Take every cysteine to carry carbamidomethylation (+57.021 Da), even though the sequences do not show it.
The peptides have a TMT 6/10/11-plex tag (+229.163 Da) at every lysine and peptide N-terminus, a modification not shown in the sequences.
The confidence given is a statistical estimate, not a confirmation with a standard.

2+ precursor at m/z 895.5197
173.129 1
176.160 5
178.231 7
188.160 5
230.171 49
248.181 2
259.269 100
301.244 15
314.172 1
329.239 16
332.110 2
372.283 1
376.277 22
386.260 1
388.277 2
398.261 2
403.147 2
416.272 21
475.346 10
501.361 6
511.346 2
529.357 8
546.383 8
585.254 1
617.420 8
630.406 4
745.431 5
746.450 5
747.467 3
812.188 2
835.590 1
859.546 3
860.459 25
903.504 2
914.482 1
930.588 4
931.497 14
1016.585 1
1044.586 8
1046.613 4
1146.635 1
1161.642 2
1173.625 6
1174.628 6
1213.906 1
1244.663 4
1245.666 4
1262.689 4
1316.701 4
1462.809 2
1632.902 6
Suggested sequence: VSITDDAIEAAVK [0.99]
Modifications: only the fixed ones | Mass error: +0.5 ppm | Explained intensity: 62% | Taxon: Bacillus subtilis | Measured neutral mass: 1789.025 Da | Residues the ladder does not order: none
Assigned peaks: 230.171 intact tag; 301.244 a1; 314.172 int AIE; 329.239 b1; 332.110 int TDD; 376.277 y1; 388.277 a2; 398.261 b2-H2O; 403.147 int TDDA; 416.272 b2; 475.346 y2; 501.361 a3; 511.346 b3-H2O; 529.357 b3; 546.383 y3; 617.420 y4; 630.406 b4; 745.431 b5; 859.546 y6; 860.459 b6; 903.504 a7; 930.588 y7; 931.497 b7; 1016.585 a8; 1044.586 b8; 1173.625 b9; 1174.628 b9 13C; 1244.663 b10; 1245.666 b10 13C

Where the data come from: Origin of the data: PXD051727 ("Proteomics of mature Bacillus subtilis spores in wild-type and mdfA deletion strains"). Sample origin: Bacillus subtilis PY79. Conditions of this sample: strain: PY79; material: mature spores; extract: high pH reversed-phase peptide fraction; fraction: 3. The digestion used trypsin. Analysis was carried out on Orbitrap Fusion.